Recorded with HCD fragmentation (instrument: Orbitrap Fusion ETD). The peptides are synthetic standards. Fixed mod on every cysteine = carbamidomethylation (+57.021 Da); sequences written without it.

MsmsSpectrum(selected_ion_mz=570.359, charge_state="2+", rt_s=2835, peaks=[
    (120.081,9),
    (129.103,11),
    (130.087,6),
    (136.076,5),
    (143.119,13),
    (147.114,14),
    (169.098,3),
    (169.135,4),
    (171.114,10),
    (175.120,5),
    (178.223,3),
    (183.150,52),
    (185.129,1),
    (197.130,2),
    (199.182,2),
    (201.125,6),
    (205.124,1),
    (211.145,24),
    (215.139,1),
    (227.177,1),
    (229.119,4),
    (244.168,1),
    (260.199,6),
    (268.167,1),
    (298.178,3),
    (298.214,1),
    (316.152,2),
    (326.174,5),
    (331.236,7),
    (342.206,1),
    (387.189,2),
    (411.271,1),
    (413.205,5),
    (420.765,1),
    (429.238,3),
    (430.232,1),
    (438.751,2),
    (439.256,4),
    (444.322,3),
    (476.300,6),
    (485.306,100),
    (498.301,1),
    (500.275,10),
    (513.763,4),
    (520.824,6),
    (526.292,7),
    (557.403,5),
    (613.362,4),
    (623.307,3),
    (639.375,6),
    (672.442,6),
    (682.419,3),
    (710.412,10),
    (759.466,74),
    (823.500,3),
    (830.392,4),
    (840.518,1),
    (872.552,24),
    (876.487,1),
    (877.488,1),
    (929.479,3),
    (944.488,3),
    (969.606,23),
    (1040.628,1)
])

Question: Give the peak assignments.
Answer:
ion	m/z
y1-H2O	129.103
y1-NH3	130.087
a2	143.119
y1	147.114
int AP	169.098
b2	171.114
int PI-CO	183.150
int IA	185.129
int II-CO	199.182
int IS	201.125
int PI	211.145
int II	227.177
int DI	229.119
y2	260.199
b3	268.167
int PIS	298.178
int IIA	298.214
int ISD	316.152
y3	331.236
int DII	342.206
int PISD	413.205
int ISDI	429.238
y4	444.322
y9-H2O^2	476.300
y9^2	485.306
y10^2	520.824
int PISDI	526.292
y5	557.403
int PISDII	639.375
y7	759.466
y8	872.552
y9	969.606

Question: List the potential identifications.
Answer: VAPISDIIAIK (very strong, 99%)